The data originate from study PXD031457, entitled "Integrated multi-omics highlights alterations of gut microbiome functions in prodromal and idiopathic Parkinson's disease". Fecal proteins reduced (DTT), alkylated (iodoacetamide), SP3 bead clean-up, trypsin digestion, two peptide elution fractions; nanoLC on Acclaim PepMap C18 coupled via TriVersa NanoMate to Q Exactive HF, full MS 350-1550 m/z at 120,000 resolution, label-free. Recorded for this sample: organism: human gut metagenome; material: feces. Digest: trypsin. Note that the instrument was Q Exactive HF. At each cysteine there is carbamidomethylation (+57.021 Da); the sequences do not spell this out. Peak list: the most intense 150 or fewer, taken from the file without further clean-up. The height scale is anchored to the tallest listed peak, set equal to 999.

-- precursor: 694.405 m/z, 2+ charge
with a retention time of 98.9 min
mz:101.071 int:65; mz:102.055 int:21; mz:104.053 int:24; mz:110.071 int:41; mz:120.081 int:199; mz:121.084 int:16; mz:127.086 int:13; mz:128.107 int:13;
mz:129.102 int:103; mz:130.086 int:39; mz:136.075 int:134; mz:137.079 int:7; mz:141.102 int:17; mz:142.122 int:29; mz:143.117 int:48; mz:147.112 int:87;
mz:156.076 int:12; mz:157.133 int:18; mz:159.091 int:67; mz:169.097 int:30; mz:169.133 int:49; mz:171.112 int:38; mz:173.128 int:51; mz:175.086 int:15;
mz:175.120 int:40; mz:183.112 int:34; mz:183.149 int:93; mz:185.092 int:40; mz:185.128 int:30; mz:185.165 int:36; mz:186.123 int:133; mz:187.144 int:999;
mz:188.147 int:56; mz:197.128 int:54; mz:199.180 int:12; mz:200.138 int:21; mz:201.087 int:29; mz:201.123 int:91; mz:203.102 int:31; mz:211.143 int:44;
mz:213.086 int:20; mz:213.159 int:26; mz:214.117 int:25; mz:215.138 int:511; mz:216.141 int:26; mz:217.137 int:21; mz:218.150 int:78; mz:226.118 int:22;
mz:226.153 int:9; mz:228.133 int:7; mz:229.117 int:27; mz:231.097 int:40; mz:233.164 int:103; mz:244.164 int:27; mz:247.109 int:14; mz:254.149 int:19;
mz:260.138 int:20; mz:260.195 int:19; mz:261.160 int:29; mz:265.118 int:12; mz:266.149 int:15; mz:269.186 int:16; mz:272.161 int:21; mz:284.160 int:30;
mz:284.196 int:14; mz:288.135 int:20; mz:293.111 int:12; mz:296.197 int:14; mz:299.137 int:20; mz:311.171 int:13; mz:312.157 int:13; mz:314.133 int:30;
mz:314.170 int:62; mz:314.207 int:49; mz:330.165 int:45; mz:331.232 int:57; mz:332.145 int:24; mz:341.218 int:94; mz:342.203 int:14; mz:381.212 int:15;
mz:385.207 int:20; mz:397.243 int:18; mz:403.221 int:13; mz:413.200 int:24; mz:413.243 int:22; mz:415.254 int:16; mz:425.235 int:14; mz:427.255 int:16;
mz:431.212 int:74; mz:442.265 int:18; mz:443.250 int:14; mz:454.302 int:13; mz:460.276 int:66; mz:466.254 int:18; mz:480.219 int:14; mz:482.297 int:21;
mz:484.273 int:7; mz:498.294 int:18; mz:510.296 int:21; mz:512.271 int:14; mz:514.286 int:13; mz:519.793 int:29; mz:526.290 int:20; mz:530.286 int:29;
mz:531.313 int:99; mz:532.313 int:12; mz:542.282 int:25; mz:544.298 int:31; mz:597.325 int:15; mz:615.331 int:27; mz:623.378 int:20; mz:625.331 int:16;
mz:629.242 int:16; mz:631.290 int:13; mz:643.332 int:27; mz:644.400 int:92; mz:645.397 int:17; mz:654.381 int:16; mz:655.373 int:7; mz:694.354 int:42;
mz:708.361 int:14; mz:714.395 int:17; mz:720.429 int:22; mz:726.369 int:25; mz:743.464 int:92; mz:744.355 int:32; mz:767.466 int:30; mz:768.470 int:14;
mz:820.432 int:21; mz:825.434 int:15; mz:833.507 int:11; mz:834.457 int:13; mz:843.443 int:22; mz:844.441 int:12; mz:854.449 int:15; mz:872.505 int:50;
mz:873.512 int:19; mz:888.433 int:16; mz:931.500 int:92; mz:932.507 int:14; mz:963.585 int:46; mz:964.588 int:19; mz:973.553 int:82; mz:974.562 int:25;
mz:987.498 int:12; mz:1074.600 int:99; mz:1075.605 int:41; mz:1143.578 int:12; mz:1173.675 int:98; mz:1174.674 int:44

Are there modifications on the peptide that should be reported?
No, none to report.

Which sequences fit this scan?
1. TIVTTEVIAEIAK (0.99)

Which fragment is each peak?
102.055 (immonium E) | 129.102 (y1-H2O) | 130.086 (y1-NH3) | 147.112 (y1) | 157.133 (IA-CO internal) | 185.092 (TT-H2O internal) | 185.128 (IA internal) | 185.165 (IV-CO internal) | 187.144 (a2) | 188.147 (a2 M+1) | 197.128 (b2-H2O) | 200.138 (y2-H2O) | 201.087 (AE internal) | 201.123 (y2-NH3) | 203.102 (TT internal) | 213.086 (TE-H2O internal) | 213.159 (IV internal) | 215.138 (b2) | 216.141 (b2 M+1) | 218.150 (y2) | 229.117 (EV internal) | 231.097 (TE internal) | 284.196 (VIA internal) | 296.197 (b3-H2O) | 312.157 (TEV-H2O internal) | 314.133 (TTE-H2O internal) | 314.170 (IAE internal) | 314.207 (b3) | 330.165 (TEV internal) | 331.232 (y3) | 332.145 (TTE internal) | 342.203 (EVI internal) | 385.207 (AEIA internal) | 397.243 (b4-H2O) | 415.254 (b4) | 427.255 (IAEI internal) | 431.212 (VTTE internal) | 442.265 (y4-H2O) | 443.250 (y4-NH3) | 460.276 (y4) | 498.294 (b5-H2O) | 514.286 (y5-NH3) | 531.313 (y5) | 532.313 (y5 M+1) | 644.400 (y6) | 743.464 (y7) | 872.505 (y8) | 873.512 (y8 M+1) | 973.553 (y9) | 974.562 (y9 M+1) | 1074.600 (y10) | 1075.605 (y10 M+1) | 1173.675 (y11) | 1174.674 (y11 M+1)

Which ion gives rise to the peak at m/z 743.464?
The peak at m/z 743.464 is assigned to y7, which represents the last 7 residues (VIAEIAK), charge 1+.

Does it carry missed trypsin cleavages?
No, none.